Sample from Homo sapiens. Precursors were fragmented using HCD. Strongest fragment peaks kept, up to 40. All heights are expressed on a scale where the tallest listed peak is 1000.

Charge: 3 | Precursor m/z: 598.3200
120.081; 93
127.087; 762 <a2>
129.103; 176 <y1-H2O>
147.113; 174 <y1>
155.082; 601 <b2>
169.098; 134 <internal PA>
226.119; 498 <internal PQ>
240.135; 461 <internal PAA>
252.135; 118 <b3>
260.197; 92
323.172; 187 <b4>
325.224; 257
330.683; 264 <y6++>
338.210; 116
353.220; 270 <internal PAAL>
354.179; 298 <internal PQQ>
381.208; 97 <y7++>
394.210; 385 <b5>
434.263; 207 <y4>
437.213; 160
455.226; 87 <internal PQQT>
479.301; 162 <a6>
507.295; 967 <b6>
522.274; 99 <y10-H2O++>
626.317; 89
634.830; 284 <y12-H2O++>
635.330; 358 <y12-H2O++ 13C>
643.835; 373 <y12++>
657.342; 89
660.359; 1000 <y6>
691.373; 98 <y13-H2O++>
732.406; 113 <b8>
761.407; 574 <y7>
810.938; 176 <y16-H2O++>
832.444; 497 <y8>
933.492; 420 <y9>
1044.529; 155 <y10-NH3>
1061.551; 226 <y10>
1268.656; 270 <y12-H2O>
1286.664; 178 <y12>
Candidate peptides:
  GPPAALPQQTATPETSVK	99%
Modifications: none; Elemental formula: C78H129N21O27; Share of listed intensity explained: 92%; Bond coverage: 12 of 17; Protein match: Myosin light chain kinase 2, skeletal/cardiac muscle (MYLK2, Q9H1R3); Position in protein: 92-109; Organism: Homo sapiens; Measured neutral mass: 1791.938 Da